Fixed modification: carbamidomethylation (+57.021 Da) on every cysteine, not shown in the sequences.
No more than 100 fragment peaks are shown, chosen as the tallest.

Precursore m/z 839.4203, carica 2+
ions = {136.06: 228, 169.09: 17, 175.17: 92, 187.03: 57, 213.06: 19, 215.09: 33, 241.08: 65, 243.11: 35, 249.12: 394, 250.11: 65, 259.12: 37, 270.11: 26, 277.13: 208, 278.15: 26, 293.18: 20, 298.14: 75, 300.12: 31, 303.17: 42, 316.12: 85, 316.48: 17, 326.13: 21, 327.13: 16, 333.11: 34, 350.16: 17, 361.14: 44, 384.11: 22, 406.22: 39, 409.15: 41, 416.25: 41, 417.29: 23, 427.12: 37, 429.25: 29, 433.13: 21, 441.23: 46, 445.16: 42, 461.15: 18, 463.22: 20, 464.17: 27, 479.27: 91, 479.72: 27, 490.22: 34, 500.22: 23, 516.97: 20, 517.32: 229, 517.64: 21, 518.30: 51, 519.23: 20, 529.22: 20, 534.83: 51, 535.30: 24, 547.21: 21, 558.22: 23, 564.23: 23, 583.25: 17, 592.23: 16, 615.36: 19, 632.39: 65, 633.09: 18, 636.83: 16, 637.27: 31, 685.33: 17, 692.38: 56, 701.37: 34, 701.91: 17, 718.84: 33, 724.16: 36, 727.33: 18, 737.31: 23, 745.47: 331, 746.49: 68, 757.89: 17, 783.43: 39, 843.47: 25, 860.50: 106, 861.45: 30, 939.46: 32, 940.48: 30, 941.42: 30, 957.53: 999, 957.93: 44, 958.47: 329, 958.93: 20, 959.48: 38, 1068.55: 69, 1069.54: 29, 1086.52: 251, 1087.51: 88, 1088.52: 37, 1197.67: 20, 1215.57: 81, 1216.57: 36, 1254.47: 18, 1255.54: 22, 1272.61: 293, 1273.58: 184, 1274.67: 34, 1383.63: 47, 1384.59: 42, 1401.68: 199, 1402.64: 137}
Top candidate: YLEGEEPDLDTLKR 99%
Modifications: none
Elemental formula: C73H116N18O27
Error: +0.2 ppm
Cleavages seen: 12 of 13
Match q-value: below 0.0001
Protein: Elongation factor G 2 (fusA2, Q10W80)
Protein positions: 228-241
Measured neutral mass: 1676.826 Da
Order taken from the database: Y1-L2
Annotated peaks:
175.17,y1
249.12,a2
259.12,b2-H2O
277.13,b2
303.17,y2
406.22,b3
416.25,y3
445.16,b4-H2O
463.22,b4
479.27,y8^2+
500.22,y4-NH3
517.32,y4
564.23,a5
592.23,b5
632.39,y5
701.37,y12^2+
745.47,y6
746.49,y6 iso1
843.47,y7-NH3
860.50,y7
861.45,y7 iso1
939.46,y8-H2O
957.53,y8
1068.55,y9-H2O
1086.52,y9
1087.51,y9 iso1
1197.67,y10-H2O
1215.57,y10
1216.57,y10 iso1
1255.54,y11-NH3
1272.61,y11
1273.58,y11 iso1
1383.63,y12-H2O
1401.68,y12
1402.64,y12 iso1

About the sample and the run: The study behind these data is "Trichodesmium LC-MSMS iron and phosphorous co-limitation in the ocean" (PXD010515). The material is from Trichodesmium erythraeum IMS101. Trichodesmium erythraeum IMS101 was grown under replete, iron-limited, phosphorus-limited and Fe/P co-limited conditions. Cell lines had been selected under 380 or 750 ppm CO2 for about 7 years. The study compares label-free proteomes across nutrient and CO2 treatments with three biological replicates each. Digest: trypsin. The mass spectrometer was Orbitrap Fusion. Expect fragment mass errors of up to 0.5 m/z.